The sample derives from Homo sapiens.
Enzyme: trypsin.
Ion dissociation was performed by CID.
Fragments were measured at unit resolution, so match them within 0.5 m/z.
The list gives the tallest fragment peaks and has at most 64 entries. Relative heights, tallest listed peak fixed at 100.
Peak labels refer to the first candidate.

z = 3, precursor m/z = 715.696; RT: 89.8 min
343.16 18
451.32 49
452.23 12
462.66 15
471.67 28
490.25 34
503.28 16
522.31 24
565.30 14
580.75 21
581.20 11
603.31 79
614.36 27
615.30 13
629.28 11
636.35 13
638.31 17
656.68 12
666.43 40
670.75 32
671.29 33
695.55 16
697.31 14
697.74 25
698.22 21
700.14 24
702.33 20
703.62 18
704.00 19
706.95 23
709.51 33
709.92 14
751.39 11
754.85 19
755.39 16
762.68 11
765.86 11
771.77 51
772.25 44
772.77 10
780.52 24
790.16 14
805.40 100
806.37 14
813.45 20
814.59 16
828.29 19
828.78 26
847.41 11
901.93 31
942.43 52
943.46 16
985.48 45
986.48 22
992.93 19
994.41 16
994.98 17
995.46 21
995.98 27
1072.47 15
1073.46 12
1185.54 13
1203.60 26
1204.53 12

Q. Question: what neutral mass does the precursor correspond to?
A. 2144.066 Da = 3 × (m/z − 1.00728).

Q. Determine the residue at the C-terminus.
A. Arginine [R].

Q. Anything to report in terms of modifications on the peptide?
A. Yes, the peptide bears a TMTpro tag on the N-terminus.

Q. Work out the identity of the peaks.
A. 343.16 y(3), 471.67 y(8)²⁺, 490.25 y(4), 503.28 b(2), 580.75 y(10)²⁺, 603.31 y(5), 638.31 y(11)²⁺ or a(3), 666.43 b(3), 671.29 b(9)²⁺, 709.92 p-H2O³⁺, 771.77 b(11)²⁺, 805.40 y(7), 806.37 y(7) isotope, 813.45 b(4), 828.29 b(12)²⁺, 901.93 b(13)²⁺, 942.43 y(8), 943.46 y(8) isotope, 985.48 b(6), 986.48 b(6) isotope, 1072.47 b(7), 1185.54 b(8)-H2O, 1203.60 b(8), 1204.53 b(8) isotope

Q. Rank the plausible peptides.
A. (+304.21)-VVYFGDSMHSDIFPAR (prob. 99%)

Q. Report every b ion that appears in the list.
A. b2, b3, b4, b6, b7, b8, b9, b11, b12 and b13.

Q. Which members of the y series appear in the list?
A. y3, y4, y5, y7, y8 and y10.

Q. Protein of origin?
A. 5'-nucleotidase domain-containing protein 1 (NT5DC1, Q5TFE4), residues 308 to 323.